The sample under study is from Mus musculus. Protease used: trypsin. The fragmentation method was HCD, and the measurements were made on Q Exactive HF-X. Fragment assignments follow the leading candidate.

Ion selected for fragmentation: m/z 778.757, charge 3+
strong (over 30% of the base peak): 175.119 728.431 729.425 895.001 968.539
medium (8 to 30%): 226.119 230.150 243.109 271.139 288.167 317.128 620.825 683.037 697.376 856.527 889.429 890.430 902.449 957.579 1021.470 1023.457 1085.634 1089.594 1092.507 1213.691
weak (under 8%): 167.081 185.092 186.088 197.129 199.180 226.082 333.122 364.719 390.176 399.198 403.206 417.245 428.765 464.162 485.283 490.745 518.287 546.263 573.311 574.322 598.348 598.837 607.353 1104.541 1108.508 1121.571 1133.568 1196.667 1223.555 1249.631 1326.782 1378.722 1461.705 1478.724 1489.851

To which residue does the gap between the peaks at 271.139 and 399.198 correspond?
Between the peaks lies a gap of 128.059, matching glutamine (Q), for which the residue mass is 128.059.

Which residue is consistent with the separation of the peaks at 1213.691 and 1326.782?
Measured gap 113.091 versus residue mass 113.084: a match to leucine or isoleucine (L/I).

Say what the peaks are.
175.12 = y1, 230.15 = internal TK, 243.11 = internal NQ, 271.14 = b3, 364.72 = y6²⁺, 390.18 = internal NQF, 399.20 = b4, 417.25 = y3, 428.77 = y7²⁺, 518.29 = y4, 546.26 = b5, 598.35 = y10-H2O²⁺, 598.84 = y10-NH3²⁺, 607.35 = y10²⁺, 728.43 = y6, 856.53 = y7, 895.00 = y15²⁺, 957.58 = y8, 968.54 = y16²⁺, 1085.63 = y9, 1089.59 = y18²⁺, 1104.54 = b10-NH3, 1121.57 = b10, 1196.67 = y10-NH3, 1213.69 = y10, 1249.63 = b11, 1326.78 = y11, 1461.71 = b13-NH3, 1478.72 = b13, 1489.85 = y12

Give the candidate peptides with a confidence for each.
  GVNQFGNKYIQQTKPLTLER [0.99]
Further peaks fit a co-eluting peptide: M[Oxidation]GQMAMGGAMGINNR (2+, m/z 777.84): 333.12 = b3, 403.21 = y3, 464.16 = b4, 573.31 = y5, 889.43 = y9